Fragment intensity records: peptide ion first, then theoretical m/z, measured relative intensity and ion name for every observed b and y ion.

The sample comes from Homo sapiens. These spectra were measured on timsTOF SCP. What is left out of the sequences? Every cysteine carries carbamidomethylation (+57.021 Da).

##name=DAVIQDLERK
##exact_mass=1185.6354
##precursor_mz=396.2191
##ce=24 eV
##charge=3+
#1 mz 303.2139 abund 29 [y2]
#2 mz 394.7167 abund 55 [y6++]
#3 mz 432.2565 abund 75 [y3]
#4 mz 451.2587 abund 34 [y7++]
#5 mz 500.7929 abund 100 [y8++]
#6 mz 536.3115 abund 38 [y9++]
#7 mz 545.3406 abund 31 [y4]
#8 mz 642.3093 abund 39 [b6]
#9 mz 660.3675 abund 60 [y5]
#10 mz 788.4261 abund 63 [y6]
#11 mz 901.5101 abund 22 [y7]
//

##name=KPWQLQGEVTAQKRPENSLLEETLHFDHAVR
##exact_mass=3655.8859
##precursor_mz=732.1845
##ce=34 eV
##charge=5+
#1 mz 391.2214 abund 100 [b6++]
#2 mz 412.2343 abund 94 [b3]
#3 mz 441.2225 abund 67 [y7++]
#4 mz 482.2834 abund 62 [y4]
#5 mz 484.2534 abund 34 [b8++]
#6 mz 540.2929 abund 24 [b4]
#7 mz 548.2883 abund 47 [y9++]
#8 mz 584.3115 abund 94 [b10++]
#9 mz 597.3104 abund 50 [y5]
#10 mz 653.3770 abund 49 [b5]
#11 mz 677.3309 abund 60 [y11++]
#12 mz 733.8730 abund 60 [y12++]
#13 mz 744.3787 abund 60 [y6]
#14 mz 781.4355 abund 31 [b6]
#15 mz 838.4570 abund 30 [b7]
#16 mz 881.4377 abund 23 [y7]
#17 mz 967.4996 abund 8 [b8]
#18 mz 996.0265 abund 75 [b17++]
#19 mz 1095.5695 abund 39 [y9]
#20 mz 1210.1274 abund 37 [y20++]
//

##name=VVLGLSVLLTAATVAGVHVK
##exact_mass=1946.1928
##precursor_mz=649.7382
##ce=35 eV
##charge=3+
#1 mz 383.2401 abund 49 [y3]
#2 mz 539.3300 abund 47 [y5]
#3 mz 610.3671 abund 100 [y6]
#4 mz 689.9245 abund 6 [y14++]
#5 mz 709.4355 abund 67 [y7]
#6 mz 810.4832 abund 35 [y8]
#7 mz 851.5167 abund 91 [b18++]
#8 mz 881.5203 abund 46 [y9]
#9 mz 952.5574 abund 52 [y10]
//

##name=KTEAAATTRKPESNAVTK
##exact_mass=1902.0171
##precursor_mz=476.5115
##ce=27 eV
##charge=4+
#1 mz 347.2289 abund 24 [y3]
#2 mz 418.2660 abund 74 [y4]
#3 mz 423.2218 abund 81 [y8++]
#4 mz 501.2668 abund 47 [b5]
#5 mz 529.8013 abund 100 [b10++]
#6 mz 532.3090 abund 72 [y5]
#7 mz 572.3038 abund 54 [b6]
#8 mz 615.8437 abund 73 [y11++]
#9 mz 619.3409 abund 36 [y6]
#10 mz 666.3675 abund 98 [y12++]
#11 mz 701.8860 abund 63 [y13++]
#12 mz 737.4046 abund 54 [y14++]
#13 mz 743.3864 abund 78 [b14++]
#14 mz 748.3835 abund 46 [y7]
#15 mz 772.9232 abund 75 [y15++]
//

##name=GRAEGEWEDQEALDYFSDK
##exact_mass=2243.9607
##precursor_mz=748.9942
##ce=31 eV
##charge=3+
#1 mz 349.1718 abund 54 [y3]
#2 mz 387.6689 abund 84 [y6++]
#3 mz 414.2096 abund 72 [b4]
#4 mz 444.2109 abund 100 [y7++]
#5 mz 458.2014 abund 76 [b8++]
#6 mz 471.2310 abund 23 [b5]
#7 mz 496.2402 abund 42 [y4]
#8 mz 515.7148 abund 95 [b9++]
#9 mz 544.2507 abund 67 [y9++]
#10 mz 579.7441 abund 54 [b10++]
#11 mz 600.2736 abund 56 [b6]
#12 mz 608.2800 abund 41 [y10++]
#13 mz 644.2654 abund 84 [b11++]
#14 mz 659.3035 abund 39 [y5]
#15 mz 665.7935 abund 56 [y11++]
#16 mz 679.7840 abund 18 [b12++]
#17 mz 730.3148 abund 76 [y12++]
#18 mz 736.3260 abund 59 [b13++]
#19 mz 774.3304 abund 37 [y6]
#20 mz 786.3529 abund 44 [b7]
#21 mz 793.8395 abund 53 [b14++]
#22 mz 875.3712 abund 61 [b15++]
#23 mz 887.4146 abund 53 [y7]
#24 mz 915.3955 abund 27 [b8]
#25 mz 916.3865 abund 40 [y15++]
#26 mz 958.4517 abund 57 [y8]
#27 mz 1030.4225 abund 43 [b9]
#28 mz 1087.4943 abund 29 [y9]
#29 mz 1158.4811 abund 41 [b10]
#30 mz 1330.5797 abund 36 [y11]
//

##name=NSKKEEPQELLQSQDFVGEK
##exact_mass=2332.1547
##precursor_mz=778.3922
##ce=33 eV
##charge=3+
#1 mz 333.1768 abund 45 [y3]
#2 mz 455.2193 abund 37 [y8++]
#3 mz 471.2380 abund 27 [b8++]
#4 mz 519.2485 abund 58 [y9++]
#5 mz 575.7906 abund 38 [y10++]
#6 mz 579.3137 abund 9 [y5]
#7 mz 592.3013 abund 100 [b10++]
#8 mz 648.8433 abund 38 [b11++]
#9 mz 712.8726 abund 28 [b12++]
#10 mz 813.4101 abund 38 [b7]
#11 mz 822.3992 abund 15 [y7]
#12 mz 877.9314 abund 46 [b15++]
#13 mz 909.4312 abund 13 [y8]
#14 mz 951.4656 abund 30 [b16++]
#15 mz 1037.4899 abund 19 [y9]
#16 mz 1150.5739 abund 12 [y10]
#17 mz 1263.6580 abund 43 [y11]
//

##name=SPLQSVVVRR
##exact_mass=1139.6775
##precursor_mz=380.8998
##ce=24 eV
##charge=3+
#1 mz 265.1821 abund 79 [y4++]
#2 mz 358.2323 abund 68 [y6++]
#3 mz 422.2616 abund 72 [y7++]
#4 mz 430.2885 abund 48 [y3]
#5 mz 478.8036 abund 100 [y8++]
#6 mz 527.3300 abund 48 [y9++]
#7 mz 529.3569 abund 38 [y4]
#8 mz 628.4253 abund 47 [y5]
#9 mz 715.4573 abund 33 [y6]
#10 mz 810.4720 abund 29 [b8]
#11 mz 843.5159 abund 32 [y7]
//

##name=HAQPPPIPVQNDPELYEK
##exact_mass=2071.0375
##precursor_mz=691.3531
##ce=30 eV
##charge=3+
#1 mz 217.6110 abund 32 [b4++]
#2 mz 266.1373 abund 43 [b5++]
#3 mz 314.6637 abund 20 [b6++]
#4 mz 337.1619 abund 24 [b3]
#5 mz 371.2057 abund 21 [b7++]
#6 mz 419.7321 abund 34 [b8++]
#7 mz 434.2146 abund 44 [b4]
#8 mz 439.2187 abund 24 [y3]
#9 mz 469.2664 abund 56 [b9++]
#10 mz 531.2674 abund 36 [b5]
#11 mz 533.2957 abund 33 [b10++]
#12 mz 552.3028 abund 26 [y4]
#13 mz 568.2669 abund 35 [y9++]
#14 mz 590.3171 abund 33 [b11++]
#15 mz 628.3202 abund 20 [b6]
#16 mz 647.8306 abund 7 [b12++]
#17 mz 666.3275 abund 72 [y11++]
#18 mz 681.3454 abund 12 [y5]
#19 mz 741.4042 abund 100 [b7]
#20 mz 778.3981 abund 43 [y6]
#21 mz 817.4203 abund 29 [b15++]
#22 mz 893.4251 abund 20 [y7]
#23 mz 937.5254 abund 8 [b9]
#24 mz 1007.4680 abund 45 [y8]
#25 mz 1135.5266 abund 10 [y9]
#26 mz 1331.6478 abund 4 [y11]
//

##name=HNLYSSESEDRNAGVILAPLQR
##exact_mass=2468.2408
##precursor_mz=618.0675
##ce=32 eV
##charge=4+
#1 mz 303.1775 abund 79 [y2]
#2 mz 416.1852 abund 58 [b7++]
#3 mz 416.2616 abund 72 [y3]
#4 mz 513.3143 abund 70 [y4]
#5 mz 528.2565 abund 60 [b4]
#6 mz 584.3515 abund 100 [y5]
#7 mz 615.2885 abund 25 [b5]
#8 mz 697.4355 abund 55 [y6]
#9 mz 780.8373 abund 66 [b14++]
#10 mz 810.5196 abund 23 [y7]
#11 mz 830.3715 abund 67 [b15++]
#12 mz 886.9136 abund 81 [b16++]
#13 mz 943.4556 abund 6 [b17++]
//

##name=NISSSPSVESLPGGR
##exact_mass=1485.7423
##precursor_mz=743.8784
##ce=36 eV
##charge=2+
#1 mz 289.1619 abund 40 [y3]
#2 mz 315.1663 abund 68 [b3]
#3 mz 386.2146 abund 100 [y4]
#4 mz 402.1983 abund 34 [b4]
#5 mz 489.2303 abund 57 [b5]
#6 mz 499.2987 abund 62 [y5]
#7 mz 586.3307 abund 65 [y6]
#8 mz 715.3734 abund 71 [y7]
#9 mz 772.3835 abund 32 [b8]
#10 mz 814.4418 abund 43 [y8]
#11 mz 901.4261 abund 46 [b9]
#12 mz 998.5266 abund 75 [y10]
#13 mz 1085.5586 abund 52 [y11]
#14 mz 1101.5422 abund 38 [b11]
#15 mz 1172.5906 abund 56 [y12]
#16 mz 1198.5950 abund 30 [b12]
#17 mz 1259.6226 abund 31 [y13]
//

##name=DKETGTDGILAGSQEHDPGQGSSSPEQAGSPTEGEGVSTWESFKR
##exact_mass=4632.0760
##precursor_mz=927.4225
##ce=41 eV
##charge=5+
#1 mz 402.6721 abund 52 [b8++]
#2 mz 537.3143 abund 61 [y4]
#3 mz 551.2748 abund 100 [b11++]
#4 mz 579.7855 abund 96 [b12++]
#5 mz 691.8386 abund 90 [y12++]
#6 mz 806.8837 abund 19 [y14++]
#7 mz 820.3815 abund 15 [b16++]
#8 mz 855.4101 abund 53 [y15++]
#9 mz 898.9261 abund 53 [y16++]
#10 mz 917.4211 abund 48 [b9]
#11 mz 926.4214 abund 53 [b18++]
#12 mz 927.4368 abund 66 [y17++]
#13 mz 953.4839 abund 26 [y7]
#14 mz 954.9321 abund 64 [b19++]
#15 mz 962.9554 abund 52 [y18++]
#16 mz 1018.9614 abund 64 [b20++]
#17 mz 1026.9847 abund 48 [y19++]
#18 mz 1030.5051 abund 45 [b10]
#19 mz 1040.5160 abund 17 [y8]
#20 mz 1091.5060 abund 58 [y20++]
#21 mz 1140.0323 abund 42 [y21++]
#22 mz 1158.5637 abund 54 [b12]
#23 mz 1178.0201 abund 49 [b24++]
#24 mz 1183.5483 abund 66 [y22++]
#25 mz 1196.6058 abund 27 [y10]
#26 mz 1299.0912 abund 74 [y25++]
//

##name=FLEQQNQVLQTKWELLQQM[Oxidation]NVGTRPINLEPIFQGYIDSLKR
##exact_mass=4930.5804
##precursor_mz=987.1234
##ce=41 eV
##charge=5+
#1 mz 261.1598 abund 54 [b2]
#2 mz 303.2139 abund 30 [y2]
#3 mz 390.2024 abund 44 [b3]
#4 mz 416.2980 abund 34 [y3]
#5 mz 476.2665 abund 54 [y8++]
#6 mz 503.3300 abund 66 [y4]
#7 mz 518.2609 abund 100 [b4]
#8 mz 540.2958 abund 44 [y9++]
#9 mz 613.8300 abund 38 [y10++]
#10 mz 618.3569 abund 81 [y5]
#11 mz 646.3195 abund 47 [b5]
#12 mz 718.8984 abund 41 [y12++]
#13 mz 731.4410 abund 57 [y6]
#14 mz 886.9520 abund 55 [b14++]
#15 mz 888.4210 abund 57 [b7]
#16 mz 951.5258 abund 36 [y8]
#17 mz 987.4894 abund 74 [b8]
#18 mz 1064.0653 abund 39 [b17++]
#19 mz 1079.5844 abund 8 [y9]
#20 mz 1159.1368 abund 60 [y20++]
//